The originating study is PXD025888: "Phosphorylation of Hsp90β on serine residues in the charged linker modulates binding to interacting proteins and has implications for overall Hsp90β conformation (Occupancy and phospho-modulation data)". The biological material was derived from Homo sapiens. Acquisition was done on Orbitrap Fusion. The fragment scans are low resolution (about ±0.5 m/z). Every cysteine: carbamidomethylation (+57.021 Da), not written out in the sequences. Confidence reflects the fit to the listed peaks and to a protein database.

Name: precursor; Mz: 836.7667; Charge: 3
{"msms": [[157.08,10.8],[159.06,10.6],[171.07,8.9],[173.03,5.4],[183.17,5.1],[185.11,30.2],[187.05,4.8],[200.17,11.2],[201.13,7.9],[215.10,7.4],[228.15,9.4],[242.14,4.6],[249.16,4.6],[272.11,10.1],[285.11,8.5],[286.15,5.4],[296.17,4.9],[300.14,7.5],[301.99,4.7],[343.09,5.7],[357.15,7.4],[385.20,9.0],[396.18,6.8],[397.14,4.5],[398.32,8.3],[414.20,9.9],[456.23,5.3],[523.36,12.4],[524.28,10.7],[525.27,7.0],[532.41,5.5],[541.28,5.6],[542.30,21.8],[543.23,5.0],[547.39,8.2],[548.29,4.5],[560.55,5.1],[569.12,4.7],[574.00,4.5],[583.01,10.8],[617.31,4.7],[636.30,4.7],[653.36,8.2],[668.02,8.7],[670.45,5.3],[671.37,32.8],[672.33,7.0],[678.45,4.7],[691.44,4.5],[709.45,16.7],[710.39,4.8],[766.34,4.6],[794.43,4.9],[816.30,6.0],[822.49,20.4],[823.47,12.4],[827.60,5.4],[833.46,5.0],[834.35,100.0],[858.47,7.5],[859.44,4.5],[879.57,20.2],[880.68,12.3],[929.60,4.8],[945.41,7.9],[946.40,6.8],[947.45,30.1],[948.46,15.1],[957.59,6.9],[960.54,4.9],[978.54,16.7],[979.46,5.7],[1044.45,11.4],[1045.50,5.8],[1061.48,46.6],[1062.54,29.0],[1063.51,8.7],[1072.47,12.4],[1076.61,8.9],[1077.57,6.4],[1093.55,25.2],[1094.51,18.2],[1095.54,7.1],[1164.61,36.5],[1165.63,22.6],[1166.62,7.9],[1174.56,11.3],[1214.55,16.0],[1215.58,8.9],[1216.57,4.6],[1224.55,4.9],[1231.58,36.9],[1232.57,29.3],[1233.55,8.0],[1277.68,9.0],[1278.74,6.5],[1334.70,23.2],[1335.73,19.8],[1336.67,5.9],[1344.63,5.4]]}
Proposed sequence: K[Label:13C(6)15N(2)]GSELWLGVDALGLNIYEQNDR[Label:13C(6)15N(4)] (very high)
Modified residues: a heavy SILAC label on K1 and a heavy SILAC label on R22
Calculated monoisotopic mass: 2507.2775 Da
Precursor error: +0.3 ppm
Cleavages seen: 17 of 21
Taxon: Homo sapiens
Measured neutral mass: 2507.278 Da
Residues the ladder does not order: K1-L5
Fragment ions:
* 185.11 = y1
* 300.14 = y2
* 414.20 = y3
* 542.30 = y4
* 671.37 = y5
* 834.35 = y6
* 947.45 = y7
* 1061.48 = y8
* 1174.56 = y9
* 1231.58 = y10
* 1344.63 = y11
* 523.36 = b5
* 709.45 = b6
* 822.49 = b7
* 879.57 = b8
* 978.54 = b9
* 1093.55 = b10
* 547.39 = b10(2+)
* 1164.61 = b11
* 583.01 = b11(2+)
* 1277.68 = b12
* 1334.70 = b13
* 668.02 = b13(2+)
* 396.18 = y3-H2O
* 653.36 = y5-H2O
* 816.30 = y6-H2O
* 1044.45 = y8-NH3
* 1214.55 = y10-NH3
* 691.44 = b6-H2O
* 960.54 = b9-H2O
* 1076.61 = b10-NH3
* 794.43 = a7
* 159.06 = immonium W
* 543.23 = y4 M+1
* 672.33 = y5 M+1
* 710.39 = b6 M+1
* 823.47 = b7 M+1
* 880.68 = b8 M+1
* 948.46 = y7 M+1
* 979.46 = b9 M+1
* 1045.50 = y8-NH3 M+1
* 1062.54 = y8 M+1
* 1077.57 = b10-NH3 M+1
* 1094.51 = b10 M+1
* 1165.63 = b11 M+1
* 1215.58 = y10-NH3 M+1
* 1232.57 = y10 M+1
* 1278.74 = b12 M+1
* 1335.73 = b13 M+1